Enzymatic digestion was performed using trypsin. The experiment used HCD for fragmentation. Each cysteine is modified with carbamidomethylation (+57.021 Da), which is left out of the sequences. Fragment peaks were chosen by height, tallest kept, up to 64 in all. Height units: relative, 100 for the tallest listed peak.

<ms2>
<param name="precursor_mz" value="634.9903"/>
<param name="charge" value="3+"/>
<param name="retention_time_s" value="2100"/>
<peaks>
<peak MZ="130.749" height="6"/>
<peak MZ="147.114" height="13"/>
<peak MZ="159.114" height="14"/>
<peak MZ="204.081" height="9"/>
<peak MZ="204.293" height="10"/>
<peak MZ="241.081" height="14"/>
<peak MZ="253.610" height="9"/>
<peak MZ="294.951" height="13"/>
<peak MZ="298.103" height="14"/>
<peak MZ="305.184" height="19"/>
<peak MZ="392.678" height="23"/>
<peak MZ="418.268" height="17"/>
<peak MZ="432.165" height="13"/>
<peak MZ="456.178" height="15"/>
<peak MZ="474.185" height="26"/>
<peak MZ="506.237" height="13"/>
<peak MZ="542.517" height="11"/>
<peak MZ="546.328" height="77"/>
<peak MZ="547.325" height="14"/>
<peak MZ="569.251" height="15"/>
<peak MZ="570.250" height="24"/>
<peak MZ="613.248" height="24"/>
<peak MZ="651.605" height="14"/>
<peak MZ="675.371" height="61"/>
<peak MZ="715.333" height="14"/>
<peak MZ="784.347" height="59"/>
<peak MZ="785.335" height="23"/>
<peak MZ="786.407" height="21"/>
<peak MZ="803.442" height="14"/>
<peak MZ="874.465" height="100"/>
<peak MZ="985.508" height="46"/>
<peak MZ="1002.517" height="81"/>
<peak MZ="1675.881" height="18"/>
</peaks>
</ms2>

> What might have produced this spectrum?
QSEELQSVQAQEGALGTK
ID confidence: 99%

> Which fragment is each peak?
y1+ at 147.114 | y3+ at 305.184 | y4+ at 418.268 | b4-H2O+ at 456.178 | b4+ at 474.185 | y6+ at 546.328 | b5-NH3+ at 570.250 | y7+ at 675.371 | b6+ at 715.333 | b7-H2O+ at 784.347 | b7-NH3+ at 785.335 | y8-NH3+ at 786.407 | y9+ at 874.465 | y10-NH3+ at 985.508 | y10+ at 1002.517

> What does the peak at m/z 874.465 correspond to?
m/z 874.465: y9+, the last 9 residues (AQEGALGTK), charge 1+.